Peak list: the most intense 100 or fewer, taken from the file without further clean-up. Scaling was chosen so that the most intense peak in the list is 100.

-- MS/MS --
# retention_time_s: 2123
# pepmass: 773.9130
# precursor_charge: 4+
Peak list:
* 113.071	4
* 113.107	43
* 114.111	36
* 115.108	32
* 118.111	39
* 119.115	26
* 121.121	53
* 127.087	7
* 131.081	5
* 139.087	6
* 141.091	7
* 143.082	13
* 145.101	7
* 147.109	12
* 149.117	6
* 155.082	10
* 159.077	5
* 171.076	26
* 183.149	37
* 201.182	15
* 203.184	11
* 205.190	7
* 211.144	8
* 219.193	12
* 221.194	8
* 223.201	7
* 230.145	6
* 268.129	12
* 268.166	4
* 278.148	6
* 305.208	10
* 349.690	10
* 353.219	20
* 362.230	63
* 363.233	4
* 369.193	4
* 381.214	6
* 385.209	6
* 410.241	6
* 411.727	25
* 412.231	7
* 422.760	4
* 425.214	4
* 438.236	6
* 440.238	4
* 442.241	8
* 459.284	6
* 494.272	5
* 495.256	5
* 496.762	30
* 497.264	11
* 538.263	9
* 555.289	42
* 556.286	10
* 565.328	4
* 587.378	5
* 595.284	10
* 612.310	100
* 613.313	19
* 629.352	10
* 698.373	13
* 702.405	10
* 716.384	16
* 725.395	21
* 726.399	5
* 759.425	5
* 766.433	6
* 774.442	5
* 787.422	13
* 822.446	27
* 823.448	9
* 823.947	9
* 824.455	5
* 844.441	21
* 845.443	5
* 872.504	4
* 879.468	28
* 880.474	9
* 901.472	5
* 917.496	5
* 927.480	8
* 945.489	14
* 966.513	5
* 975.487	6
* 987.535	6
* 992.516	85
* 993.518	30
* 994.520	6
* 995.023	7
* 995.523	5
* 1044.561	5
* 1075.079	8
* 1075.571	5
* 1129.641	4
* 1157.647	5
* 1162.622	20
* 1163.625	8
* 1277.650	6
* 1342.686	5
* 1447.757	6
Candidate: (+304.21)-GPP(+15.99)GSAGTPGK(+304.21)DGLNGLP(+15.99)GPIGP(+15.99)P(+15.99)GPR
Confidence: medium
Alternative assignments: none in contention
Observed mass: 3091.623 Da
Identified fragments: reporter 113.107; reporter 114.111; reporter 115.108; reporter 118.111; reporter 119.115; reporter 121.121; int(PG-CO) 127.087; int(SA-CO) 131.081; int(P(+15.99)G-CO) 143.082; int(PG) 155.082; int(SA) 159.077; int(P(+15.99)G) 171.076; int(PI-CO) 183.149; int(PI) 211.144; int(PP(+15.99)G) 268.129; int(GPI) 268.166; y5++ 278.148; b1 362.230; b1 M+1 363.233; int(LP(+15.99)GP) 381.214; y8++ 411.727; y8++ M+1 412.231; y4-NH3 425.214; int(P(+15.99)GPIG) 438.236; y9++ 440.238; y4 442.241; b2 459.284; y10++ 496.762; y10++ M+1 497.264; y5-NH3 538.263; y5 555.289; int(PGK(+304.21)) 587.378; y6-NH3 595.284; y6 612.310; y6 M+1 613.313; b4 629.352; b5-H2O 698.373; int(PGK(+304.21)D) 702.405; b5 716.384; y7 725.395; y7 M+1 726.399; a6 759.425; b11++ 766.433; b6 787.422; y8 822.446; y8 M+1 823.448; y8 M+2 824.455; b7 844.441; b7 M+1 845.443; y9 879.468; y9 M+1 880.474; a8 917.496; b8-H2O 927.480; b8 945.489; y10-NH3 975.487; y10 992.516; y10 M+1 993.518; y10 M+2 994.520; y10 M+3 995.523; y12 1162.622; y12 M+1 1163.625

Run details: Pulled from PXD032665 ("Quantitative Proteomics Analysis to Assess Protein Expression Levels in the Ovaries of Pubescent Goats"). The biological material was derived from Capra hircus. Protease for the digest: trypsin. Tandem mass spectra were obtained on Q Exactive HF.